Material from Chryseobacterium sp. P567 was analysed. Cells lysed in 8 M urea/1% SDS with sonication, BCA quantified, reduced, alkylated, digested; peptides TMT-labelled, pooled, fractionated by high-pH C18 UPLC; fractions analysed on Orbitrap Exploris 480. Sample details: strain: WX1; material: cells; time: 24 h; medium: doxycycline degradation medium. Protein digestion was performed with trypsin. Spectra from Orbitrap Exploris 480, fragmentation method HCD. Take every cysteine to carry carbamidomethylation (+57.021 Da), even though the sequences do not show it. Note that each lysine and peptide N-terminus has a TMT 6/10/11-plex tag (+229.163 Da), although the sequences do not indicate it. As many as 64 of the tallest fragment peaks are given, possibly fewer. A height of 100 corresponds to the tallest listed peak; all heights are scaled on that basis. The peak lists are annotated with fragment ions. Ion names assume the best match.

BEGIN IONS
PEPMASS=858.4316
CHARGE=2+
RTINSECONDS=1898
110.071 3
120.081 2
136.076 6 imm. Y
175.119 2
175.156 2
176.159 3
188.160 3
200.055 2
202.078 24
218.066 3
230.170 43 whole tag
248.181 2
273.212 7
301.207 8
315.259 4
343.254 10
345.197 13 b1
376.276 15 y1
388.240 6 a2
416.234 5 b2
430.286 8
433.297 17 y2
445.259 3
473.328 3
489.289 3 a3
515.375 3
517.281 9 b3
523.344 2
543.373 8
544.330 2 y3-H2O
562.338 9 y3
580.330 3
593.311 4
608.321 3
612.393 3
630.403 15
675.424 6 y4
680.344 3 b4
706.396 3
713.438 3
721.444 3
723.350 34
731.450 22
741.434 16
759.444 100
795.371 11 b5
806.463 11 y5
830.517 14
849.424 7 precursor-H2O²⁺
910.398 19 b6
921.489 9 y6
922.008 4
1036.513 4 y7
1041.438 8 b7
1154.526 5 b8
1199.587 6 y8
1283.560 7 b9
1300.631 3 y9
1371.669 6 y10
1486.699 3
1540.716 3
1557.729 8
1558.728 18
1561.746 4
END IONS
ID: DATYDDMLEGK
Probability correct: 99%
Alternatives: -
Error: -0.2 ppm; Explained intensity: 39%; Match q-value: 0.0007; Source protein: 1,2-phenylacetyl-CoA epoxidase subunit A (EU348_20025, A0A411DSI6); Neutral mass: 1714.849 Da